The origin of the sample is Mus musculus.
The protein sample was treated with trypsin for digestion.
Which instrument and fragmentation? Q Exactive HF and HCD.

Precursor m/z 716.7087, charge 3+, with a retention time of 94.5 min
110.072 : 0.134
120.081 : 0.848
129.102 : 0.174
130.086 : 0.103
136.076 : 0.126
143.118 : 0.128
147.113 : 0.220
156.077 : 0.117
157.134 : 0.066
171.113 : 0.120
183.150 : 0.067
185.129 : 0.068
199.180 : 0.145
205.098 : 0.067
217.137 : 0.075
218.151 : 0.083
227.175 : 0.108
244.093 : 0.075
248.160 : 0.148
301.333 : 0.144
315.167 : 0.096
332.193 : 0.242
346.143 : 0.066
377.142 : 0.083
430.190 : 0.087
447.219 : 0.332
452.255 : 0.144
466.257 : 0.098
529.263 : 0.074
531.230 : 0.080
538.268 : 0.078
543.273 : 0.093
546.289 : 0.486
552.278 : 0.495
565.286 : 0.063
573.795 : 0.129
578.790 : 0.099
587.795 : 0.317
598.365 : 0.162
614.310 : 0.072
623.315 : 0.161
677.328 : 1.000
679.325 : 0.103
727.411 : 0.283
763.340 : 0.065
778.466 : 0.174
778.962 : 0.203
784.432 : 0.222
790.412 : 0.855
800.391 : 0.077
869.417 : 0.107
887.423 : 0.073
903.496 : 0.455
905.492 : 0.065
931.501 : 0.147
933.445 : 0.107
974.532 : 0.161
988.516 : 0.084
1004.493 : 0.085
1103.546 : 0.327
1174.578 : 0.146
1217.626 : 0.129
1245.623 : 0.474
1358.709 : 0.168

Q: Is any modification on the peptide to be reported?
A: No, nothing to report.

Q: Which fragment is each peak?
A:
147.113	y1 +K
218.151	y2 +A
332.193	y3 +N
447.219	y4 +D
546.289	y5 +V
677.328	y6 +M
790.412	y7 +I
903.496	y8 +L
452.255	y8++
974.532	y9 +A
1217.626	y12 +GDA
171.113	b2 +VA
598.365	b6
727.411	b7 +E
784.432	b8 +G
931.501	b9 +F
466.257	b9++
988.516	b10 +G
1103.546	b11 +D
552.278	b11++
1174.578	b12 +A
587.795	b12++
1245.623	b13 +A
623.315	b13++
1358.709	b14 +L
129.102	y1-H2O
130.086	y1-NH3
315.167	y3-NH3
430.190	y4-NH3
529.263	y5-NH3
543.273	b11-H2O++
578.790	b12-H2O++
614.310	b13-H2O++
143.118	a2
157.134	internal IA-CO
185.129	internal IA
199.180	internal LI-CO
205.098	internal GF
227.175	internal LI
244.093	internal GDA
346.143	internal MVD
120.081	Imm-F

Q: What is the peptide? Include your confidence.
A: VASRIAEGFGDAALIMVDNAK, very high, 99%

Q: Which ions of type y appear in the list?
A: y1, y2, y3, y4, y5, y6, y7, y8, y9 and y12.

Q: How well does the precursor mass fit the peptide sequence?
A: The calculated m/z comes out at 716.7088, for an error of -0.1 ppm.